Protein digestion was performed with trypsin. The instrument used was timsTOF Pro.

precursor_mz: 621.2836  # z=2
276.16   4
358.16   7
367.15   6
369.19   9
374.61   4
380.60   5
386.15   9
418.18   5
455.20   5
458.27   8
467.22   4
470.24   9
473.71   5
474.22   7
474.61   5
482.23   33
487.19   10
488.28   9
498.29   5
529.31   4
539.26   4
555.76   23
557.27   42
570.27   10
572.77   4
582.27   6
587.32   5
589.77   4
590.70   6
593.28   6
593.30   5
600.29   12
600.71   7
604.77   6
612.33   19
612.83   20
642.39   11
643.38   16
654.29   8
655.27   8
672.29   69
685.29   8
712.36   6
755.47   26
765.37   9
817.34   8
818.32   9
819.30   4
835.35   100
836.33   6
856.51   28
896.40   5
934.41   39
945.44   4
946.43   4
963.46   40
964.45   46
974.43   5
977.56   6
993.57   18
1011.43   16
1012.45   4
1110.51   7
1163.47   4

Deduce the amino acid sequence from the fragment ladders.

Precursor neutral mass is 1240.553 Da (m/z 621.2836, charge state 2+).

Reading the y ions from the C-terminus, with water plus a proton (19.018) as the start:
y(n) 369.19: +350.17 = an unassigned stretch
y(n) 470.24: +101.05 = T
y(n) 557.27: +87.03 = S
y(n) 672.29: +115.02 = D
y(n) 835.35: +163.06 = Y
y(n) 963.46: +128.11 = K
y(n) 1110.51: +147.05 = F
Whole peptide (MH+) minus the last y ion: 131.05 = M

The b-ion series, read from the N-terminus, with a start of 1.007 (one proton):
b(n) 570.27: +569.26 = an unassigned stretch
b(n) 685.29: +115.02 = D

These singly charged ions give only part of the sequence: MFKYDST<gap 350.17>.

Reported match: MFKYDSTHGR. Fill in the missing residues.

- HGR: calculated 350.181, observed 350.17
Its calculated mass is 1240.566 Da, and the precursor gives 1240.553.

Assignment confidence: near certain
Peak assignments:
- y_3, 369.19
- y_4, 470.24
- y_5, 557.27
- y_6, 672.29
- y_7, 835.35
- y_7^2+, 418.18
- y_8, 963.46
- y_8^2+, 482.23
- y_9, 1110.51
- y_9^2+, 555.76
- b_4, 570.27
- b_5, 685.29
- y_5-H2O, 539.26
- y_6-H2O, 654.29
- y_6-NH3, 655.27
- y_7-H2O, 817.34
- y_7-NH3, 818.32
- y_8-H2O, 945.44
- y_8-NH3, 946.43
- y_8-NH3^2+, 473.71